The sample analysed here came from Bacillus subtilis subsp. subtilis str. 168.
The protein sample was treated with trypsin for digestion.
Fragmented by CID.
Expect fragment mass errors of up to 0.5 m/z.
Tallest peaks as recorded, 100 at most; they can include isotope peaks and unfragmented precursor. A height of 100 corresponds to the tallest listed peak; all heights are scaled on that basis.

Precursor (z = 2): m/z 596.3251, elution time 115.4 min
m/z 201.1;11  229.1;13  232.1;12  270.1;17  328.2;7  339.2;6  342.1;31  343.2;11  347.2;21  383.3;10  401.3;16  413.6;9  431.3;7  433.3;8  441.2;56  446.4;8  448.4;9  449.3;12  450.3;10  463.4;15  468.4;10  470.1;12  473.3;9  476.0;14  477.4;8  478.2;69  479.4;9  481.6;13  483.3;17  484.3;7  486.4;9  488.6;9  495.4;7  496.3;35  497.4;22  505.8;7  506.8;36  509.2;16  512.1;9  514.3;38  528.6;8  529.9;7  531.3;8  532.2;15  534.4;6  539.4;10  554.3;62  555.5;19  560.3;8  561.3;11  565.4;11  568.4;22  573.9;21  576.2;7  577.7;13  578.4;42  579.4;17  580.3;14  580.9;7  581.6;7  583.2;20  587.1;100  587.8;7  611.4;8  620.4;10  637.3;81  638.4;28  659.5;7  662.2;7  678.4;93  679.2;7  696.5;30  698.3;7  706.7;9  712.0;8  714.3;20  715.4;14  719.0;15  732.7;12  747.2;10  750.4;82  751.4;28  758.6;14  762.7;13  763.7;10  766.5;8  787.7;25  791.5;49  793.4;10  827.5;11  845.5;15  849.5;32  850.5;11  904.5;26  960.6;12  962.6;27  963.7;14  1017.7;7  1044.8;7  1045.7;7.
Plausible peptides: {"SSILLSLMDGR": 0.99}
Mods: none; Calculated mass: 1190.6329 Da; Precursor error: +2.3 ppm; Intensity explained: 31%; Protein: Uncharacterized HTH-type transcriptional regulator YdfF (ydfF, P96683); Residues: 18-28; Species: Bacillus subtilis; Measured neutral mass: 1190.636 Da; Stretches of unproven order: S1-I3, S6-L7, G10-R11
Peak assignments:
| m/z | ion |
|---|---|
| 232.1 | y(2) |
| 347.2 | y(3) |
| 478.2 | y(4) |
| 678.4 | y(6) |
| 791.5 | y(7) |
| 904.5 | y(8) |
| 401.3 | b(4) |
| 514.3 | b(5) |
| 845.5 | b(8) |
| 960.6 | b(9) |
| 270.1 | b(3)-18 |
| 383.3 | b(4)-18 |
| 496.3 | b(5)-18 |
| 696.5 | b(7)-18 |
| 827.5 | b(8)-18 |
| 587.1 | p-18(2+) |
| 479.4 | y(4) isotope |
| 679.2 | y(6) isotope |